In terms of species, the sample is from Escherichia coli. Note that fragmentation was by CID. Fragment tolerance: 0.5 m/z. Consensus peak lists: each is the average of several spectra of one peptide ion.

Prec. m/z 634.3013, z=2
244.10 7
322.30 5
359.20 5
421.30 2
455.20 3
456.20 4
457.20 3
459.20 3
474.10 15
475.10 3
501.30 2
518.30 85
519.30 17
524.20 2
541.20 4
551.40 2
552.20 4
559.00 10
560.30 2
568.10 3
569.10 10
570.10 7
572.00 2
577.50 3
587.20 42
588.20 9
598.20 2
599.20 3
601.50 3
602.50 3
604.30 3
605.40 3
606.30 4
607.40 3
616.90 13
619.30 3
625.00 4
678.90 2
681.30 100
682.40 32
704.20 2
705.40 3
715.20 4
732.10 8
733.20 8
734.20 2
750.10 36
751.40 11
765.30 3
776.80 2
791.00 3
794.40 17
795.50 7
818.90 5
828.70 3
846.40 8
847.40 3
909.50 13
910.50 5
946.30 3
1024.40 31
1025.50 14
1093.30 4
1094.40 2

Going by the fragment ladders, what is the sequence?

The neutral mass is 1266.588 Da for the 2+ precursor at m/z 634.3013.

From a start of water plus a proton (19.018), the y ions read from the C-terminal end:
y2 322.30: +303.28 = a gap consistent with F + R, or M(+15.99) + R
y3 421.30: +99.00 = V
y4 518.30: +97.00 = P
y5 681.30: +163.00 = Y
y6 794.40: +113.10 = L/I
y7 909.50: +115.10 = D
y8 1024.40: +114.90 = D
Step from the final y ion to the whole peptide (MH+): 243.20 = a gap consistent with D + K/Q, or E + N, or G + W, or R + S

The b series goes from the N-terminus, and its starting value is a proton (1.007):
b2 244.10: +243.09 = a gap consistent with D + K/Q, or E + N, or G + W, or R + S
b3 359.20: +115.10 = D
b4 474.10: +114.90 = D
b5 587.20: +113.10 = L/I
b6 750.10: +162.90 = Y
b8 946.30: +196.20 = a gap consistent with P + V
Last b ion to whole peptide (MH+, less water): 303.28 = a gap consistent with F + R, or M(+15.99) + R

So far the sequence reads [243.09]DDLYPV[303.28], with masses in place of the unread parts. Leu and Ile weigh the same, so both are written L.

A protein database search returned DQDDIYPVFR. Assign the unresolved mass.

243.09 Da is DQ, whose residues add up to 243.086.
303.28 Da is FR, whose residues add up to 303.170.
Its calculated mass is 1266.588 Da, and the precursor gives 1266.588.

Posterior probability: 99%
Ions assigned:
ion	m/z
b2	244.10
y2	322.30
b3	359.20
y3	421.30
y7++	455.20
b4-H2O	456.20
b4	474.10
b4 isotope	475.10
y4-NH3	501.30
y4	518.30
y4 isotope	519.30
b5-H2O	569.10
b5	587.20
b5 isotope	588.20
y5	681.30
y5 isotope	682.40
b6-H2O	732.10
b6-NH3	733.20
b6-NH3 isotope	734.20
b6	750.10
y6	794.40
y6 isotope	795.50
y7	909.50
y7 isotope	910.50
b8	946.30
y8	1024.40
y8 isotope	1025.50